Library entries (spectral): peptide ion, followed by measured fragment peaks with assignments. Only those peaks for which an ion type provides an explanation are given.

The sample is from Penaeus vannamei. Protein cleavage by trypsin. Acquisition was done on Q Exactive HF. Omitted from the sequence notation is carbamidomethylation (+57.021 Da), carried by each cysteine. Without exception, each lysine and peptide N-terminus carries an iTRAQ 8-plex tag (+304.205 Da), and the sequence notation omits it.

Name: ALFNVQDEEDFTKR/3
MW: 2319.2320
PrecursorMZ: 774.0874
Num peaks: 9
101.071 27 Q immonium
175.119 62 y1
376.246 100 b1
428.269 36 y4++
489.330 41 b2
614.825 28 y7++
636.401 20 b3
750.443 42 b4
916.461 23 y12++
How sure: 0.99

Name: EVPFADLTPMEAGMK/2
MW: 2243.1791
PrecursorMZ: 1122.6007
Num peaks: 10
434.252 100 b1
451.315 32 y1
505.329 18 a2
533.321 67 b2
639.382 10 y3
710.421 10 y4
963.510 13 b6
1067.549 22 y7
1177.636 9 b8
1711.853 12 y13
How sure: 0.99

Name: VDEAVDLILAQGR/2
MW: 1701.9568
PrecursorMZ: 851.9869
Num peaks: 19
175.119 40 y1
229.118 18 internal-DL
360.201 15 y3
376.285 18 a1
404.278 100 b1
431.237 22 y4
519.305 90 b2
544.322 23 y5
648.349 29 b3
719.385 26 b4
770.488 87 y7
885.515 31 y8
933.481 44 b6
984.585 17 y9
1046.565 25 b7
1055.624 27 y10
1159.652 16 b8
1184.664 57 y11
1299.691 66 y12
How sure: 0.99

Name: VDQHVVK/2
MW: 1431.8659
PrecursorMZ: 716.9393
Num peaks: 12
110.071 57 H immonium
392.716 20 b4++
404.277 61 b1
451.314 100 y1
519.305 98 b2
550.383 59 y2
647.366 45 b3
649.457 30 y3
784.423 57 b4
883.493 38 b5
982.558 30 b6
1029.593 23 y6
How sure: 0.99